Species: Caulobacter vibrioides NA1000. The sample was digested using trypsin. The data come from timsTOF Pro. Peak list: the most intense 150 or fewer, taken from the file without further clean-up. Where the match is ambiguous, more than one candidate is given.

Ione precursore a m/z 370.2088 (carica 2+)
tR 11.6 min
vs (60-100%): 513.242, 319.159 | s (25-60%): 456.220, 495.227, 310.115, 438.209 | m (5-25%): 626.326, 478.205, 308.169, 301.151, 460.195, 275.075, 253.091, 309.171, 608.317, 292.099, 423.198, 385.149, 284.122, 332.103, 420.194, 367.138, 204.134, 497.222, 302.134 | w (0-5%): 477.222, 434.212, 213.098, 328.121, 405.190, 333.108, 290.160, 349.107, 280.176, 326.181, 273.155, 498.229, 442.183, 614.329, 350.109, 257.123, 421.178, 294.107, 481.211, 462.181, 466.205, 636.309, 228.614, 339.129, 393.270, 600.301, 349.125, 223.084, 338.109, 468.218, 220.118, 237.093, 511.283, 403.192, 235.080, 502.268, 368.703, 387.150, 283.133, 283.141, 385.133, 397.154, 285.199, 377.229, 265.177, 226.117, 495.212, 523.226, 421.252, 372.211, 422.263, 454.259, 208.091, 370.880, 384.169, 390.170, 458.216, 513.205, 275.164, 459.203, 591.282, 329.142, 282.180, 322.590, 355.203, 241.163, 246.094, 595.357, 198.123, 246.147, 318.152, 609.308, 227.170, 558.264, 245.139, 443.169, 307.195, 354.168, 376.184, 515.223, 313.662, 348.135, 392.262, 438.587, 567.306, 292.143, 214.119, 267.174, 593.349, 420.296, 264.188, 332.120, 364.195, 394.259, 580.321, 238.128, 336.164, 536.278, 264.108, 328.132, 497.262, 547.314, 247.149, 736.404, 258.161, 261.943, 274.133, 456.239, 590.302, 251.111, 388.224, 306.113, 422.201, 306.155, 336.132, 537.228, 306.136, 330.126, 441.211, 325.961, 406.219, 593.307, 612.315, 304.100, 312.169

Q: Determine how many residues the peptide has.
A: Number of residues: 7.

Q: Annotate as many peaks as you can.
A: y5 = 513.242; y3 = 319.159; y4 = 456.220; y5-H2O = 495.227; int GHD = 310.115; y4-H2O = 438.209; y6 = 626.326; int IGH = 308.169; y3-H2O = 301.151; int HD = 253.091; y6-H2O = 608.317; int IGHD = 423.198; int GHDG = 367.138; y2 = 204.134; y3-NH3 = 302.134; y5²⁺ = 257.123; y4²⁺ = 228.614; b4 = 421.252; y6-NH3 = 609.308; b2 = 227.170; y6²⁺ = 313.662; b5 = 536.278; b6 = 593.307

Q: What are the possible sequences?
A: IIGHDGK
Match confidence: 95%

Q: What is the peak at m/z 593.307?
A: The ion b6 gives the peak at m/z 593.307; it corresponds to the first 6 residues (IIGHDG), charge 1+.

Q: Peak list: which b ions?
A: b2, b4, b5 and b6.

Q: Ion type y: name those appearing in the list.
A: y2, y3, y4, y5 and y6.

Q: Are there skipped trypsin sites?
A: None were missed.